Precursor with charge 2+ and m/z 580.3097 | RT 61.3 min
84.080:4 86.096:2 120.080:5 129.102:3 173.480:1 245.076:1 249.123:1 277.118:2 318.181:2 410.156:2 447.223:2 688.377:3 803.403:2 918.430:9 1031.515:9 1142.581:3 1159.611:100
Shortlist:
- KLDDDRVWL [near certain, 99%]
Calculated mass: 1158.6033 Da | Bonds covered: 5 of 8 | Protein's organism: Homo sapiens | Residues whose order the peaks leave open: D5-V7, W8-L9
Marked peaks:
y2 +WL	318.181
y5 +DRV	688.377
y6 +D	803.403
y7 +D	918.430
y8 +L	1031.515
parent	1159.611
K-17 immonium	84.080
L/I immonium	86.096

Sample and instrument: The sample under study is from Homo sapiens. Recorded for this sample: run type: fraction series; strain: SK-N-MC expressing HLA-A*02:01; material: cells; health: Ewing sarcoma; treatment: untreated; extract: HLA class I peptides (bb7.2 immunoprecipitation); fraction: 5. Note that the peptides were measured with no protease digestion. Source instrument: Orbitrap Fusion.